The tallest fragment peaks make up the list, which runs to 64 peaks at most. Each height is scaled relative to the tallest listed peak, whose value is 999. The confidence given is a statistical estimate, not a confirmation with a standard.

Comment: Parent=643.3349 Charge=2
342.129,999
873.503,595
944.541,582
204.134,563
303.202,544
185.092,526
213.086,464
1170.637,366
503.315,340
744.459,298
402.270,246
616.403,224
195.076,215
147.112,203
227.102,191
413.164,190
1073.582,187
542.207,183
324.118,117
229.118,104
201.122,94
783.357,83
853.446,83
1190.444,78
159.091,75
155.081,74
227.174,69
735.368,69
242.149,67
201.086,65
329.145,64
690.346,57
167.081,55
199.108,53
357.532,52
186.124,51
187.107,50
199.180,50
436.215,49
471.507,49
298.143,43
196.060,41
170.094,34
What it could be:
1) DPEAEQLTVVGK - 99%
Precursor mass error: -0.7 ppm; Bond coverage: 11 of 11; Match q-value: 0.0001; Peptide ends: one end was not made by the enzyme
Matched peaks:
- y1, 147.112
- y2, 204.134
- y3, 303.202
- y4, 402.270
- y5, 503.315
- y6, 616.403
- y7, 744.459
- y8, 873.503
- y9, 944.541
- y10, 1073.582
- y11, 1170.637
- b2, 213.086
- b3, 342.129
- b4, 413.164
- b5, 542.207
- b7, 783.357
- y2-H2O, 186.124
- y2-NH3, 187.107
- b2-H2O, 195.076
- b3-H2O, 324.118
- a2, 185.092
- PE-CO internal, 199.108
- EA internal, 201.086
- TV internal, 201.122
- PE internal, 227.102
- QL internal, 242.149
- AEQ internal, 329.145

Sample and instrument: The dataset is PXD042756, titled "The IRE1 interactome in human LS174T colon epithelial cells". In terms of species, the sample is from Homo sapiens. The sample: strain: LS174T; material: colon epithelial cell line. Cleavage enzyme: trypsin. Recorded on Q Exactive. Peaks come from MaxQuant's processed lists, in which most multiply charged fragments are given as 1+.